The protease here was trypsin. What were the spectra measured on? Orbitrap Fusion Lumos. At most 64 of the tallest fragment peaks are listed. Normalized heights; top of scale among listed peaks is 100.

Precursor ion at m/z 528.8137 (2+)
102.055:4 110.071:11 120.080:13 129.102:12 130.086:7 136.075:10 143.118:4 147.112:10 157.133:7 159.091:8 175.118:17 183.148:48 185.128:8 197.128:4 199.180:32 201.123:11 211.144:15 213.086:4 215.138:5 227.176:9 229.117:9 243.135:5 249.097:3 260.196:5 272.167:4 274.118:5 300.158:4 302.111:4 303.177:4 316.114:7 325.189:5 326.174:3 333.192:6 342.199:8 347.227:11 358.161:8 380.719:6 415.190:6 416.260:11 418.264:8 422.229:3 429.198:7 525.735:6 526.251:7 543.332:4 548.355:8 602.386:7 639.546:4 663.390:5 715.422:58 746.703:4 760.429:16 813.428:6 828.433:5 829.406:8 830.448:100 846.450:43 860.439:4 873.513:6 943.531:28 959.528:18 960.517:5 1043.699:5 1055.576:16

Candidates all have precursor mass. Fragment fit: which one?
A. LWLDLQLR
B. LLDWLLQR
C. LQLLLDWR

Final answer: B, LLDWLLQR. b and y ions matched to peaks: 3 for A, 8 for B and 2 for C.

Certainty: near certain
Fragment matches: {"830.448": "y6", "715.422": "y5", "199.180": "a2", "943.531": "y7", "175.118": "y1", "416.260": "y3", "227.176": "b2", "159.091": "immonium W", "342.199": "b3", "813.428": "y6-NH3", "303.177": "y2"}